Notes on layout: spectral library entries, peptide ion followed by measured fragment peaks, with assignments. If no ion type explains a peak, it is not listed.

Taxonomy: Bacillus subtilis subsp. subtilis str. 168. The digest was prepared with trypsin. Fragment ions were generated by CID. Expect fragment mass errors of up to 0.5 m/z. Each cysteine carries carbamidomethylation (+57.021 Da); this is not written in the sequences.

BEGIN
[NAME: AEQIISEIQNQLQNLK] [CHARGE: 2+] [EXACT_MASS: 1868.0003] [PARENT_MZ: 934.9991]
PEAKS
1. m/z:374.22; abundance:0.293; ann:y3
2. m/z:442.31; abundance:0.178; ann:b4
3. m/z:502.41; abundance:0.440; ann:y4
4. m/z:555.41; abundance:0.355; ann:b5
5. m/z:615.40; abundance:0.495; ann:y5
6. m/z:642.42; abundance:0.172; ann:b6
7. m/z:743.45; abundance:0.238; ann:y6 or a7
8. m/z:771.46; abundance:0.423; ann:b7
9. m/z:857.48; abundance:0.905; ann:y7
10. m/z:884.46; abundance:0.610; ann:b8
11. m/z:885.41; abundance:0.341; ann:b8 isotope
12. m/z:985.58; abundance:0.864; ann:y8
13. m/z:986.66; abundance:0.280; ann:y8 isotope
14. m/z:1012.59; abundance:0.258; ann:b9
15. m/z:1098.69; abundance:0.671; ann:y9
16. m/z:1099.76; abundance:0.227; ann:y9 isotope
17. m/z:1126.66; abundance:0.198; ann:b10
18. m/z:1227.78; abundance:0.329; ann:y10
19. m/z:1254.77; abundance:0.300; ann:b11
20. m/z:1297.72; abundance:0.210; ann:y11-NH3
21. m/z:1314.82; abundance:1.000; ann:y11
22. m/z:1315.76; abundance:0.387; ann:y11 isotope
23. m/z:1367.85; abundance:0.423; ann:b12
24. m/z:1368.75; abundance:0.429; ann:b12 isotope
25. m/z:1427.88; abundance:0.295; ann:y12
26. m/z:1495.85; abundance:0.546; ann:b13
27. m/z:1496.90; abundance:0.219; ann:b13 isotope
28. m/z:1609.83; abundance:0.181; ann:b14
29. m/z:1723.12; abundance:0.229; ann:b15
END
Posterior probability: 0.99